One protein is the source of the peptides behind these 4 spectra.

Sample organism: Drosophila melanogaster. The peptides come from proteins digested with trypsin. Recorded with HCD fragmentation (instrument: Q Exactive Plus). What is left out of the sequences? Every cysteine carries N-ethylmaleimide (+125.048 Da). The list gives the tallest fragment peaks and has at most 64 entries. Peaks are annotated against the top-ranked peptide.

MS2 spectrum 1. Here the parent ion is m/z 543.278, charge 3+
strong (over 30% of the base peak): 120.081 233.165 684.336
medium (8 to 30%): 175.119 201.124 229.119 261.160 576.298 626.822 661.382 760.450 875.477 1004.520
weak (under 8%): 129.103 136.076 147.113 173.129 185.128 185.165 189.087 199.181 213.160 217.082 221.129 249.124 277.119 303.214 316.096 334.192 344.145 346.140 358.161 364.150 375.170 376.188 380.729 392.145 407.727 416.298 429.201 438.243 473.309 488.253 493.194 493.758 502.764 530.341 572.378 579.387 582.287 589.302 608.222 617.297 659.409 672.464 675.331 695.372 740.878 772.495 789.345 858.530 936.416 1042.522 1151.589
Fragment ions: 175.12: y1; 303.21: y2; 416.30: y3; 530.34: y4; 661.38: y5; 760.45: y6; 380.73: y6 2+; 875.48: y7; 438.24: y7 2+; 1004.52: y8; 502.76: y8 2+; 1151.59: y9; 576.30: y9 2+; 626.82: y10 2+; 684.34: y11 2+; 740.88: y12 2+; 261.16: b2; 376.19: b3; 493.76: y8-H2O 2+; 675.33: y11-H2O 2+; 233.17: a2; 189.09: internal DT-CO; 201.12: internal LD-CO; 217.08: internal DT; 221.13: internal TF-CO; 229.12: internal LD; 249.12: internal TF; 277.12: internal FE; 344.15: internal EDV; 346.14: internal DTF-H2O; 364.15: internal DTF; 392.15: internal FED; 493.19: internal DTFE; 120.08: imm. F
First choice: FLDTFEDVMNLKR
Posterior probability: 99%

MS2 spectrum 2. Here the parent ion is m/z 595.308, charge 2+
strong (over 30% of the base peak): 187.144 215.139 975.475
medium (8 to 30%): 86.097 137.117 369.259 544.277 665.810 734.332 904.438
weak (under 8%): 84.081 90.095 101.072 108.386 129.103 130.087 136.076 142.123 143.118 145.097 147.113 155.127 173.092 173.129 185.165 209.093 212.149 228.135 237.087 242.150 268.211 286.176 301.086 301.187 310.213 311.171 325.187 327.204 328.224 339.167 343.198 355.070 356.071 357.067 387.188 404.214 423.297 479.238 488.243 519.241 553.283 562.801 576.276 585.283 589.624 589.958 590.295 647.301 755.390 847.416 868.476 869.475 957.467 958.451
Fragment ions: 147.11: y1; 404.21: y3; 519.24: y4; 647.30: y5; 734.33: y6; 847.42: y7; 904.44: y8; 975.48: y9; 488.24: y9 2+; 215.14: b2; 286.18: b3; 343.20: b4; 129.10: y1-H2O; 130.09: y1-NH3; 387.19: y3-NH3; 957.47: y9-H2O; 958.45: y9-NH3; 479.24: y9-H2O 2+; 325.19: b4-H2O; 187.14: a2; 242.15: internal IAG; 84.08: imm. K-NH3; 86.10: imm. L/I; 101.07: imm. Q
First choice: TIAGLSQDQEK
Posterior probability: 99%

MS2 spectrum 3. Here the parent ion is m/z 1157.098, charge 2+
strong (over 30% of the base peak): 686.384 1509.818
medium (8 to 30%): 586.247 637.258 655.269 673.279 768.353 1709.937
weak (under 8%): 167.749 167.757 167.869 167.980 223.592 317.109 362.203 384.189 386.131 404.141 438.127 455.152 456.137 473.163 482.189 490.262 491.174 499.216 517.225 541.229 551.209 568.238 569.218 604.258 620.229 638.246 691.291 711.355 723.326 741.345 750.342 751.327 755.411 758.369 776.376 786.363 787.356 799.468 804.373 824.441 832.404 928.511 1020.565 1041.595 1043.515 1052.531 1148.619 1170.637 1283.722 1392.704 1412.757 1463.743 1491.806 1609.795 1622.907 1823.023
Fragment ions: 362.20: y3; 490.26: y4; 686.38: y6; 799.47: y7; 928.51: y8; 1041.60: y9; 1170.64: y10; 1283.72: y11; 1412.76: y12; 1509.82: y13; 755.41: y13 2+; 1622.91: y14; 1709.94: y15; 1823.02: y16; 317.11: b3; 404.14: b4; 491.17: b5; 604.26: b6; 691.29: b7; 804.37: b8; 1491.81: y13-H2O; 386.13: b4-H2O; 473.16: b5-H2O; 586.25: b6-H2O; 673.28: b7-H2O; 786.36: b8-H2O; 1609.80: b15-H2O; 776.38: a8; 711.36: internal PEIELE
First choice: SDNSSISIPEIELEIPVQSQK
Posterior probability: 99%

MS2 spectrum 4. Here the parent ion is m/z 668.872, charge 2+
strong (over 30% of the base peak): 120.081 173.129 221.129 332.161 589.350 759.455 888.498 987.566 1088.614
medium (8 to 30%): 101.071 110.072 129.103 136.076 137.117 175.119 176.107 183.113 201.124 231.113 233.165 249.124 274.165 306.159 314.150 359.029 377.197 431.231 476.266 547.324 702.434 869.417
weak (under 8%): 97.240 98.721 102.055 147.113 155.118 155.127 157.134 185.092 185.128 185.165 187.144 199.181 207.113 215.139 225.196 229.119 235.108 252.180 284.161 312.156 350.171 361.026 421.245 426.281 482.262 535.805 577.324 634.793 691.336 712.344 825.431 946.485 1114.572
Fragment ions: 175.12: y1; 306.16: y2; 377.20: y3; 476.27: y4; 589.35: y5; 702.43: y6; 759.46: y7; 888.50: y8; 987.57: y9; 1088.61: y10; 249.12: b2; 350.17: b3; 535.81: y10-H2O 2+; 231.11: b2-H2O; 332.16: b3-H2O; 431.23: b4-H2O; 221.13: a2; 173.13: internal TV-CO; 183.11: internal TV-H2O; 201.12: internal TV; 229.12: internal VE; 102.06: imm. E; 120.08: imm. F
First choice: FTTVEGLLVAMR
Posterior probability: 99%

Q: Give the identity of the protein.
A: Zinc finger protein ZPR1 (Zpr1, Q9W379).

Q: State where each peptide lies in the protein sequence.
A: SDNSSISIPEIELEIPVQSQK (112-132), TIAGLSQDQEK (145-155), FTTVEGLLVAMR (353-364), FLDTFEDVMNLKR (387-399).

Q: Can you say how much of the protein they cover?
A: In residues: 57 of 457, or 12%.